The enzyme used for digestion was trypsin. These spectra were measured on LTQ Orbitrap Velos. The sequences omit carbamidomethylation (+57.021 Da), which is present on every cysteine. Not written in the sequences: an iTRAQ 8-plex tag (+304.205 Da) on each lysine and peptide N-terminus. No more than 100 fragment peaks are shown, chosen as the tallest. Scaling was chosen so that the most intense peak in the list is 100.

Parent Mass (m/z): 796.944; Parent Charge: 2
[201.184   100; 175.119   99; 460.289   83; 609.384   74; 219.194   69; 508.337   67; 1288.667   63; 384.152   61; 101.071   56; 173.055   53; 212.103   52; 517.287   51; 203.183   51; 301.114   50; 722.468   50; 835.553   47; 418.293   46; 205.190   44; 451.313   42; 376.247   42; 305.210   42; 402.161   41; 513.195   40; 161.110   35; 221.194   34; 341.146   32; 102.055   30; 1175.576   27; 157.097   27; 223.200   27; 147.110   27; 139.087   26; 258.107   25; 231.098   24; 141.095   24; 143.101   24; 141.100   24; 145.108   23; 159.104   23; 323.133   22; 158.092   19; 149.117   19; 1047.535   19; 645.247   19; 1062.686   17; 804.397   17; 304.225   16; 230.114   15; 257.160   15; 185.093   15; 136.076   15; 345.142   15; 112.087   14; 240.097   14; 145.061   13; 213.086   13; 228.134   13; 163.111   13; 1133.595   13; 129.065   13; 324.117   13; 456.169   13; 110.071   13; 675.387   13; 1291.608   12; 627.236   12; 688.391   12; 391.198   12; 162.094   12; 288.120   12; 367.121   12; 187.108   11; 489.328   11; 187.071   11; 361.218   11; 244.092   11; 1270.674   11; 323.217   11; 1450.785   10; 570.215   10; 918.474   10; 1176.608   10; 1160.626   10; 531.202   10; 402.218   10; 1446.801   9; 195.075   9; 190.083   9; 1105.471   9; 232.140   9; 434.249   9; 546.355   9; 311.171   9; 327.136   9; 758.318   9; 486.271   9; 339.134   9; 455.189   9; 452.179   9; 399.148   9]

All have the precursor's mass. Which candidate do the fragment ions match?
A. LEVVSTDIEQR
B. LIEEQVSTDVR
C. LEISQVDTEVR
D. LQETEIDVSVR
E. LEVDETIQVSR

LQETEIDVSVR, labeled D.

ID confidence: very high
Peak labels: imm Q at 101.071, imm E at 102.055, imm R-NH3 at 112.087, y1-NH3 at 158.092, y1 at 175.119, y2-NH3 at 257.160, tag ion at 305.210, y3 at 361.218, b1 at 418.293, y4 at 460.289, b2 at 546.355, b3 at 675.387, y6 at 688.391, y8 at 918.474, y9 at 1047.535, b7 at 1133.595, y10 at 1175.576